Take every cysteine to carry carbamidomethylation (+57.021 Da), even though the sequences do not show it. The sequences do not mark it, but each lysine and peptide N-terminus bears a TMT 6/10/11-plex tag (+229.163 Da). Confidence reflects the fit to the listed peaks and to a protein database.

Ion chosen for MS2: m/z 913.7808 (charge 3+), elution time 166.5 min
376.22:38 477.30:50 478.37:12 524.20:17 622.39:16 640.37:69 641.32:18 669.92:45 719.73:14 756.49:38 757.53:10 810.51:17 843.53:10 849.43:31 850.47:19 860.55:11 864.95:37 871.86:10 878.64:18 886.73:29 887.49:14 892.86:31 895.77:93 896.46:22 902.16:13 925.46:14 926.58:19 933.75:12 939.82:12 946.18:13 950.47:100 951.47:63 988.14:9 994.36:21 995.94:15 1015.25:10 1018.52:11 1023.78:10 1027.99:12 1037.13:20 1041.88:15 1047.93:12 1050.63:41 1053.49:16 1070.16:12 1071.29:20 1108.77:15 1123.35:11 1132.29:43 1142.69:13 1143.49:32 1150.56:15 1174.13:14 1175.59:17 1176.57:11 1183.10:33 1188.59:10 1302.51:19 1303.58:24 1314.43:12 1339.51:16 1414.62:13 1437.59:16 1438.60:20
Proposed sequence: YMPDLTPQYVDDM(ox)DGLYTK
Probability: 0.99
Alternatives: none
PTMs: oxidation on M13 | Molecular formula: C117[13C]8H189N23[15N]2O39S2 | Mass error: -0.7 ppm | Intensity explained: 54% | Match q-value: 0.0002 | Protein: Polynucleotide 5'-hydroxyl-kinase NOL9 (NOL9, Q5SY16) | Residues: 441-459 | Species: Homo sapiens
Peak assignments:
376.22 y1
477.30 y2
478.37 y2 isotope
524.20 b2
622.39 y3-H2O
640.37 y3
641.32 y3 isotope
669.92 b9++
810.51 y5
849.43 b5
850.47 b5 isotope
895.77 y13++
925.46 y6
946.18 y14++
950.47 b6
951.47 b6 isotope
1050.63 b16++
1108.77 y17++
1132.29 b17++
1174.13 y18++
1175.59 b8
1176.57 b8 isotope
1302.51 y9
1437.59 b10

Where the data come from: The biological material was derived from Homo sapiens. Experimental condition: run type: fraction series; strain: Jurkat; material: cells; health: T-cell acute lymphoblastic leukemia cell line; time: 4 hours; tmt channels: vehicle (DMSO) x3, ALV1 1 µM, ALV2 1 µM; fraction: 4. The digestion used trypsin. Which instrument and fragmentation? Orbitrap Fusion Lumos and CID. Fragment masses are of low resolution, good to about 0.5 m/z.